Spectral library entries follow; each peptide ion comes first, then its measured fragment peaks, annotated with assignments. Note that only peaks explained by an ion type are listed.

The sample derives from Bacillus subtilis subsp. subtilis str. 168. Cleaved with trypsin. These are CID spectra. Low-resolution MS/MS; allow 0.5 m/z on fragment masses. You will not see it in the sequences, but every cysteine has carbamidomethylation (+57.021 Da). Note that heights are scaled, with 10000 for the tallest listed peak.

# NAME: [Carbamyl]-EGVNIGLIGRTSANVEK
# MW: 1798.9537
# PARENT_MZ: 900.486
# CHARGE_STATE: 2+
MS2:
560.4(2145) (y5)
596.3(1722) (b6-NH3)
613.3(2803) (b6)
623.2(2043) (y12 2+)
647.3(1816) (y6)
736.5(2333) (y14 2+)
748.5(2090) (y7)
814.8(9173) (y16 2+)
879.7(10000) (b9-NH3)
961.7(6347) (y9)
962.7(2462) (y9 M+1)
1052.7(1580) (b10)
1074.9(3174) (y10)
1075.8(1408) (y10 M+1)
1153.7(3113) (b11)
1227.8(1591) (y12-NH3)
1240.8(1449) (b12)
1244.9(9412) (y12)
1245.9(1872) (y12 M+1)
1408.9(1433) (b14-NH3)
1426.0(2259) (b14)
1508.0(1338) (b15-NH3)
1525.0(4073) (b15)
//
Conf.: probable, 90%

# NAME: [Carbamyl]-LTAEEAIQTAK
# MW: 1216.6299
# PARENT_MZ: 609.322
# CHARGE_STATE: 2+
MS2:
218.2(285) (y2)
240.1(381) (b2-H2O)
302.2(261) (y3-NH3)
311.2(707) (b3-H2O)
319.2(1738) (y3)
329.3(354) (b3)
440.3(191) (b4-H2O)
447.3(2600) (y4)
458.3(638) (b4)
531.4(831) (y10 2+)
560.5(1469) (y5)
587.2(2375) (b5)
600.5(10000) (parent-H2O 2+)
631.4(1615) (y6)
658.3(2173) (b6)
742.5(210) (y7-H2O)
760.5(1614) (y7)
771.4(3989) (b7)
889.5(1329) (y8)
899.6(210) (b8)
960.7(610) (y9)
982.6(271) (b9-H2O)
1000.6(808) (b9)
1053.7(871) (b10-H2O)
1061.7(592) (y10)
1071.7(473) (b10)
//
Conf.: probable, 90%